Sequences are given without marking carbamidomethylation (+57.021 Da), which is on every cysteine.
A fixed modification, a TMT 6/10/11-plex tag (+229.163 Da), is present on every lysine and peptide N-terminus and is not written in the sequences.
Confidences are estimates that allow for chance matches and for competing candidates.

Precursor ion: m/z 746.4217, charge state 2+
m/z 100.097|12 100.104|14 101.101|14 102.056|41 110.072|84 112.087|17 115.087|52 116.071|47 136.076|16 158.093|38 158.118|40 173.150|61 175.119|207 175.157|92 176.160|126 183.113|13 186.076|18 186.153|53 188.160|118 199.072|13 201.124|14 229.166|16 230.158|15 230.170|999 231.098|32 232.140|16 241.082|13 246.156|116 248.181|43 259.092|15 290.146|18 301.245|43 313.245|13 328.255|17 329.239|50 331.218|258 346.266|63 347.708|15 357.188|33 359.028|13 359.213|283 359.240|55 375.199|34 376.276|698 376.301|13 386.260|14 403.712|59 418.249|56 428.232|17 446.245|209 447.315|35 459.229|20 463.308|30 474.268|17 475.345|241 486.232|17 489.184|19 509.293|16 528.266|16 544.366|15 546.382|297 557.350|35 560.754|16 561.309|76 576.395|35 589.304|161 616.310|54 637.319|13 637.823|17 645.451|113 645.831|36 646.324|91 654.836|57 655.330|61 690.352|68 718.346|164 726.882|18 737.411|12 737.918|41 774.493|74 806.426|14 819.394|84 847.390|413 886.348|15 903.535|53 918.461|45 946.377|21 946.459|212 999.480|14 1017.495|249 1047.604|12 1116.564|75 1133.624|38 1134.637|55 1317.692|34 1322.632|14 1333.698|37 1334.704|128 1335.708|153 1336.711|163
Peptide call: ESE(+14.02)EEVAVK
ID confidence: probable
Mass error: +3.7 ppm
Matched intensity: 63%
From protein: Histidine-rich calcium-binding protein (Hrc, Q9WVE4)
Position in protein: 420-428
Taxon: Mus musculus
Measured neutral mass: 1490.829 Da
Residues the ladder does not order: none
Peak annotations: intact tag (230.170) | y1 (376.276) | b5 (847.390) | y3 (546.382) | b1 (359.213) | a1 (331.218) | b7 (1017.495) | y2 (475.345) | b6 (946.459) | b2 (446.245) | b4 (718.346) | b3 (589.304) | y4 (645.451) | a5 (819.394) | a3 (561.309) | b8 (1116.564) | y5 (774.493) | a4 (690.352) | a2 (418.249) | y6 (903.535) | a6 (918.461) | Imm-E (102.056) | y8 (1133.624) | internal SE(+14.02) (231.098) | internal SE(+14.02)EE (489.184) | b2-H2O (428.232) | internal EE (259.092) | b7-H2O (999.480) | internal EE-H2O (241.082) | precursor-H2O(2+) (737.411)

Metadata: This sample is of Mus musculus origin. Sample conditions: strain: C57BL/6 background; material: tibialis anterior muscle; health: mixed: healthy and Duchenne muscular dystrophy models; time: 16 weeks of age; multiplexed genotypes: wild type, mdx, mdx52 (3 mice each); fraction: IEF fraction 32. The digesting enzyme was trypsin. The spectra come from Q Exactive, and fragmentation was by HCD.